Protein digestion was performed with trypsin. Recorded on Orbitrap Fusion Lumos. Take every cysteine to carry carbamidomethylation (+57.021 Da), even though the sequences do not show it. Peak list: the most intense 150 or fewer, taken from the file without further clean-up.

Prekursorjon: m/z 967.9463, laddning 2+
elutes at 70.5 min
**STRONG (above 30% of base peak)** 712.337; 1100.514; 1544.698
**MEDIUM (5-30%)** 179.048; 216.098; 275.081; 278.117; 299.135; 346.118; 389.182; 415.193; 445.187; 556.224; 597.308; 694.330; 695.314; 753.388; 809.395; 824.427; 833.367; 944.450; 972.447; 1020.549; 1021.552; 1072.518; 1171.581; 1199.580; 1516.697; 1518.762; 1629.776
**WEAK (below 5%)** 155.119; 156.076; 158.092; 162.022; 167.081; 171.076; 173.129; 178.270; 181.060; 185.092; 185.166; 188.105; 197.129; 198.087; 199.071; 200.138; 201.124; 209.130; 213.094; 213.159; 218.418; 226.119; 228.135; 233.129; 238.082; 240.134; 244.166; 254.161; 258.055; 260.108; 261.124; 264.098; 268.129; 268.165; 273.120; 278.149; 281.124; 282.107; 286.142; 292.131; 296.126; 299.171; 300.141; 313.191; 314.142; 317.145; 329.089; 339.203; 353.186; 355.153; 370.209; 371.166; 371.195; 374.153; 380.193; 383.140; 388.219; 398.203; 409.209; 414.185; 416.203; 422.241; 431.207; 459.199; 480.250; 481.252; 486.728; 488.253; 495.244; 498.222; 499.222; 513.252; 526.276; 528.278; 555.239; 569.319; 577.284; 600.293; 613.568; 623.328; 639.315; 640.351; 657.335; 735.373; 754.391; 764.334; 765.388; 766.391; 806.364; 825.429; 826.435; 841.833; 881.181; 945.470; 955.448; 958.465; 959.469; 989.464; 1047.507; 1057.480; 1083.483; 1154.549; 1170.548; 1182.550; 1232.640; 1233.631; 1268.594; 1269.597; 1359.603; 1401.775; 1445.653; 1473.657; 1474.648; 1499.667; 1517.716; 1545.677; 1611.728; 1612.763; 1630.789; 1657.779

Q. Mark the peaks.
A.
| m/z | ion |
|---|---|
| 167.08 | PS-H2O internal |
| 179.05 | y1 |
| 185.09 | PS internal |
| 185.17 | IV-CO internal |
| 200.14 | QV-CO internal |
| 213.16 | IV internal |
| 228.14 | QV internal |
| 233.13 | PY-CO internal |
| 254.16 | b2 |
| 260.11 | y2-H2O |
| 261.12 | PY internal |
| 273.12 | SAN internal |
| 275.08 | CN internal |
| 278.12 | y2 |
| 292.13 | YQ internal |
| 299.17 | NAI internal |
| 346.12 | CNA internal |
| 389.18 | PYQ internal |
| 445.19 | VCNA internal |
| 459.20 | CNAI internal |
| 486.73 | b9++ |
| 488.25 | PYQV internal |
| 526.28 | b5 |
| 569.32 | a6 |
| 597.31 | b6 |
| 600.29 | b11++ |
| 694.33 | b7-H2O |
| 695.31 | b7-NH3 |
| 712.34 | b7 |
| 764.33 | b14-NH3++ |
| 809.40 | b8 |
| 972.45 | b9 |
| 1072.52 | a10 |
| 1083.48 | b10-NH3 |
| 1100.51 | b10 |
| 1171.58 | a11 |
| 1182.55 | b11-NH3 |
| 1199.58 | b11 |
| 1359.60 | b12 |
| 1445.65 | a13 |
| 1473.66 | b13 |
| 1516.70 | a14 |
| 1544.70 | b14 |
| 1629.78 | a15 |
| 1630.79 | a15 isotope |
| 1657.78 | b15 |

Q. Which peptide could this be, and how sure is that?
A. RPSANADPYQVCNAIVC
Match probability: 99%

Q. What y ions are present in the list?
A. y1 and y2.

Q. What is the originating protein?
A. Glutamine synthetase (g.12758, A0A1B6FKB6, Cuerna arida), residues 372 to 388.